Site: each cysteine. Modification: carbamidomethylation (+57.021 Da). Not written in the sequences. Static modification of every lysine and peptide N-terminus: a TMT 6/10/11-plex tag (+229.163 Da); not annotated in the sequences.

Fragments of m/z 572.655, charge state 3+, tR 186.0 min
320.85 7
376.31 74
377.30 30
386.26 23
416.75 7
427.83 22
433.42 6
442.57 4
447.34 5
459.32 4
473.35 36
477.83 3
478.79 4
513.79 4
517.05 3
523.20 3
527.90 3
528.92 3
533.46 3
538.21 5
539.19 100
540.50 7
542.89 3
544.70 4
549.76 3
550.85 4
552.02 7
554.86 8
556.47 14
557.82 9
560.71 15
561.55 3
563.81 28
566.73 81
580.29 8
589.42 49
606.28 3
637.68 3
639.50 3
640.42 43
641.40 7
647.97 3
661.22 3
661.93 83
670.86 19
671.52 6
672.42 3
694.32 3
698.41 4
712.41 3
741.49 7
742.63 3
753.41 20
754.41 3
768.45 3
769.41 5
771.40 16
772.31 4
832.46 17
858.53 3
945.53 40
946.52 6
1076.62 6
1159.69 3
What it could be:
1. ITLDCIMTYK (prob. 0.99)
Mods: only the fixed ones; Matched intensity: 69%; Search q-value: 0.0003; From protein: Small subunit processome component 20 homolog (UTP20, O75691); Taxon: Homo sapiens; Observed mass: 1714.943 Da; Order not shown by the fragments: I1-C5
Fragment assignments:
  376.31 y(1)
  386.26 y(4)++
  416.75 b(5)++
  473.35 b(6)++
  539.19 b(7)++ or y(2)
  566.73 p-H2O+++
  589.42 b(8)++
  640.42 y(3)
  641.40 y(3) isotope
  661.93 b(9)-H2O++
  670.86 b(9)++
  753.41 y(4)-H2O
  771.40 y(4)
  772.31 y(4) isotope
  832.46 b(5)
  945.53 b(6)
  946.52 b(6) isotope
  1076.62 b(7)

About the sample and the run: Sample: Homo sapiens. Sample conditions: run type: fraction series; strain: Jurkat; material: cells; health: T-cell acute lymphoblastic leukemia cell line; time: 4 hours; tmt channels: vehicle (DMSO) x3, ALV1 1 µM, ALV2 1 µM; fraction: 13. Digestion enzyme: trypsin. Fragmentation: CID; instrument: Orbitrap Fusion Lumos. Fragment tolerance: 0.5 m/z.